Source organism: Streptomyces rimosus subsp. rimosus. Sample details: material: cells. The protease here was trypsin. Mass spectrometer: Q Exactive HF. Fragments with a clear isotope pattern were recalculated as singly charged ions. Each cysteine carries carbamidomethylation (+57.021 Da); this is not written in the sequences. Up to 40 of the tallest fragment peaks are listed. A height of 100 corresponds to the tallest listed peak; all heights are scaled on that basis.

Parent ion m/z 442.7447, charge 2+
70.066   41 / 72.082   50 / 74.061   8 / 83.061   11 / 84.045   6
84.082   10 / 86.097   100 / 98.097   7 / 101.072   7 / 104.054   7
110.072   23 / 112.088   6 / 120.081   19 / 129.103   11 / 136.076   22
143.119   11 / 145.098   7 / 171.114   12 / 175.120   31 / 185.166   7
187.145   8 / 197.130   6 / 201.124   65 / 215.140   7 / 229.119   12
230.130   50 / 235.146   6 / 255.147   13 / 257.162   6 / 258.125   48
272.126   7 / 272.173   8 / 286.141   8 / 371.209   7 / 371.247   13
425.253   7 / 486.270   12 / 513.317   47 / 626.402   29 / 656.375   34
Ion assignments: 86.097 L/I immonium | 201.124 a2 | 72.082 V immonium | 70.066 P immonium | 656.375 y6 | 175.120 y1 | 255.147 y2-NH3 | 486.270 y4 | 229.119 b2 | 171.114 internal LG | 143.119 internal LG-CO | 286.141 b3 | 272.173 y2 | 112.088 R-NH3 immonium | 197.130 internal VP
Best hit: DLGLDVPR
Certainty: confident
Modifications: none
Elemental formula: C38H65N11O13
Matched intensity: 52%
Bond coverage: 5 of 7
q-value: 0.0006
Protein match: Ribose operon repressor (rbsR2, A0ABY3Z973)
Protein positions: 280-287
Taxon: Streptomyces rimosus
Neutral mass: 883.475 Da
Order not shown by the fragments: D1-L2, D5-V6